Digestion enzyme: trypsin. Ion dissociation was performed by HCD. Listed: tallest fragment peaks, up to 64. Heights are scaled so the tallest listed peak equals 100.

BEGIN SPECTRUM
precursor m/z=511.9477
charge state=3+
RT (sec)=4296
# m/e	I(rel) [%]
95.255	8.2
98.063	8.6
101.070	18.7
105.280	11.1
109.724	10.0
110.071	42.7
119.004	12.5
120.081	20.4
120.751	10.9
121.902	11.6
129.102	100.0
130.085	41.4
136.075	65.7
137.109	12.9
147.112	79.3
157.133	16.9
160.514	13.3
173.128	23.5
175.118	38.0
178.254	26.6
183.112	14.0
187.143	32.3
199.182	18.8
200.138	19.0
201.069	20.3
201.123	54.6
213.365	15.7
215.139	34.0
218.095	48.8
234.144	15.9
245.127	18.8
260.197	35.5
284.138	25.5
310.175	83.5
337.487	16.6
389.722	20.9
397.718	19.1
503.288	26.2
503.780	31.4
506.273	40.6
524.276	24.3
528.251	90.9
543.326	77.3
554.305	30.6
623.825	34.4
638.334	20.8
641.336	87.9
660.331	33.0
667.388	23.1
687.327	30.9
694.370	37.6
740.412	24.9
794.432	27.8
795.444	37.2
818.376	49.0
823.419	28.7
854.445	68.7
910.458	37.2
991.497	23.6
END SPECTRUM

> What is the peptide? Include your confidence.
1. RADAGGLVNHPWLK, probability 0.99

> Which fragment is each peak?
imm H	110.071
y1-H2O	129.102
y1-NH3	130.085
y1	147.112
y2	260.197
y6++	397.718
precursor-NH3+++	506.273
b6	528.251
y4	543.326
b7	641.336
b13++	694.370
b8	740.412
y6	794.432
b9	854.445
b10	991.497